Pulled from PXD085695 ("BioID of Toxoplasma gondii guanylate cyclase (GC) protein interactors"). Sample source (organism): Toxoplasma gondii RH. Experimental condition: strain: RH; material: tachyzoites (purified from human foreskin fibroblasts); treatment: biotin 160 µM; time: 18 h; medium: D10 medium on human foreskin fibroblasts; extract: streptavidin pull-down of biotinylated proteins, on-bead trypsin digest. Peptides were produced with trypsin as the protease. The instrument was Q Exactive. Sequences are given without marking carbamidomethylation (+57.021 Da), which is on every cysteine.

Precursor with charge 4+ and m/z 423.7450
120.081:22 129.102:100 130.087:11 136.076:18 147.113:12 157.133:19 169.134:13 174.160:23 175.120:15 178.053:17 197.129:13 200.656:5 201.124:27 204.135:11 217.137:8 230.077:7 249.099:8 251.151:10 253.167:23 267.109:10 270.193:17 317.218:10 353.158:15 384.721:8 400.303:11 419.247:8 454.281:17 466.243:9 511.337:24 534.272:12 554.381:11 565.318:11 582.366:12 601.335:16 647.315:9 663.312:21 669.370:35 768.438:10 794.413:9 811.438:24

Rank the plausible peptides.
IRLQANDIVSQHLGK [0.99]

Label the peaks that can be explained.
129.102: y1-18, 130.087: y1-17, 147.113: y1, 204.135: y2, 253.167: b2-17, 270.193: b2, 317.218: y3, 353.158: internal SQH, 384.721: y7(2+), 419.247: precursor-18(4+), 454.281: y4, 466.243: internal SQHL, 511.337: b4, 554.381: a5, 565.318: y5-17, 582.366: b5, 669.370: y6, 768.438: y7, 794.413: b7-17, 811.438: b7